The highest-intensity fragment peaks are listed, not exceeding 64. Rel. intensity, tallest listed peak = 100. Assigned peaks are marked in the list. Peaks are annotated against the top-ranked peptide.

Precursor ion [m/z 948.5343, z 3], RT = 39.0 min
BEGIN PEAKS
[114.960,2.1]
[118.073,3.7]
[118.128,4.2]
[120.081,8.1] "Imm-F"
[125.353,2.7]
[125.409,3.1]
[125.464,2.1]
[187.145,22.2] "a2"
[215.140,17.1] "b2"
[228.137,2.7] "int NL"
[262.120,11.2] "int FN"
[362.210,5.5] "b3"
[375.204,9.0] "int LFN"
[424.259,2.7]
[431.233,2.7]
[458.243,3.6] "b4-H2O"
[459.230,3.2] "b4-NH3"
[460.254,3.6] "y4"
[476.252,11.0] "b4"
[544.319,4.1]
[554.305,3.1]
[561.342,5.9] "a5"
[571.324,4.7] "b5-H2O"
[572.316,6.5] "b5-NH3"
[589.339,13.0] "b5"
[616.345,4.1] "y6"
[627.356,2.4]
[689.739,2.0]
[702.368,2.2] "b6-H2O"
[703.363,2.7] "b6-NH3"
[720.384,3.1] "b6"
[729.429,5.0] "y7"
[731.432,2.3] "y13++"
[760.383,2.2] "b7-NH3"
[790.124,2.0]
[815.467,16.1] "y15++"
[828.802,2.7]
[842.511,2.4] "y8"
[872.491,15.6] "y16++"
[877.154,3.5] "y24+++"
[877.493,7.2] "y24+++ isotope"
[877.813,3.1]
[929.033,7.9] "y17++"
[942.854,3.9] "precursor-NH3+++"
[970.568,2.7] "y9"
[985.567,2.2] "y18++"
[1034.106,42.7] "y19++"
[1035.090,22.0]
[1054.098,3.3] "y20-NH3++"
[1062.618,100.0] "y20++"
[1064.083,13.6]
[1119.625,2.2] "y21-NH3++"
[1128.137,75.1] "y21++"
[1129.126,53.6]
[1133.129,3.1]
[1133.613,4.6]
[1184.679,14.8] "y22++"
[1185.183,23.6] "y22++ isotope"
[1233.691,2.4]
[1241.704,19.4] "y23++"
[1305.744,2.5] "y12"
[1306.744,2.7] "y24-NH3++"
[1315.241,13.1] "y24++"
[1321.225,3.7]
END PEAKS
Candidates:
1. TLFNLMGPLLNPARPTHQILGVPTSR, probability 0.99
Elemental formula: C128H211N37O34S
Matched intensity: 78%
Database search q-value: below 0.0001

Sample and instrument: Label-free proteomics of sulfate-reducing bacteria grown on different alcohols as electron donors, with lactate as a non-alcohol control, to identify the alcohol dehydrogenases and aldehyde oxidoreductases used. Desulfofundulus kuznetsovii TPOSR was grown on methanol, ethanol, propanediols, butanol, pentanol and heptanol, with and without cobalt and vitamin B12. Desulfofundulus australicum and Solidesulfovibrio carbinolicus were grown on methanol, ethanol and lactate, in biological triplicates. Sample conditions: material: cells; genotype: wild type; treatment: electron donor: ethanol; dose: 20 mM; medium: sulfate basal medium with cobalt and vitamin B12; time: mid-exponential phase. The digest was prepared with trypsin. Recorded with HCD fragmentation (instrument: Orbitrap Exploris 480).